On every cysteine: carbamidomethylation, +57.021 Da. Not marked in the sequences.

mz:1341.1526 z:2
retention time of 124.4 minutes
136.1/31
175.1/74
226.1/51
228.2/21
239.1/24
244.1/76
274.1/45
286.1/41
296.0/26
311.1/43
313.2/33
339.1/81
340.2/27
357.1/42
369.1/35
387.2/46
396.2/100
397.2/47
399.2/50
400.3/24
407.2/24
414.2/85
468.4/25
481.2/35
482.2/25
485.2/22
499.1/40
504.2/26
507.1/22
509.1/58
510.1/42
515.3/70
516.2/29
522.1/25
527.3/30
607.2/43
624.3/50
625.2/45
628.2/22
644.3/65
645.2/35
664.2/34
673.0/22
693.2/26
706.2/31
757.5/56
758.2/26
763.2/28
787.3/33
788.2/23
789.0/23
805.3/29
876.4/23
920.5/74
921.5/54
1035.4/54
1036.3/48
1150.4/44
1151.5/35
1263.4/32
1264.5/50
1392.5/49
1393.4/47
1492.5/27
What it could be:
- ENLGIDYQDAAVELDDYIEQIVR | very high, 99%
Modifications: none | Precursor mass error: +1.4 ppm | Explained intensity: 55% | Bonds covered: 15 of 22 | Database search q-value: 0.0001 | Species: Salmonella phage | Residues whose order the peaks leave open: E1-N2, D6-Y7, Q8-V12, E13-L14
Fragment matches:
ion	m/z
y1	175.1
y2	274.1
y3	387.2
y4	515.3
y5	644.3
y6	757.5
y7	920.5
y8	1035.4
y9	1150.4
y11	1392.5
b2	244.1
b3	357.1
b4	414.2
b5	527.3
b7	805.3
b2-H2O	226.1
b3-H2O	339.1
b4-H2O	396.2
b5-H2O	509.1
b6-H2O	624.3
b7-H2O	787.3
immonium Y	136.1
y4 13C	516.2
y5 13C	645.2
y7 13C	921.5
y9 13C	1151.5
y11 13C	1393.4

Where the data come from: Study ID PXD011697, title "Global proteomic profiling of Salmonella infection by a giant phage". Taxon: Salmonella phage SPN3US. Conditions of this sample: material: cells; medium: M9CA medium with glucose. Digested with trypsin. Instrument for these spectra: Orbitrap Fusion Lumos. Fragment masses are of low resolution, good to about 0.5 m/z.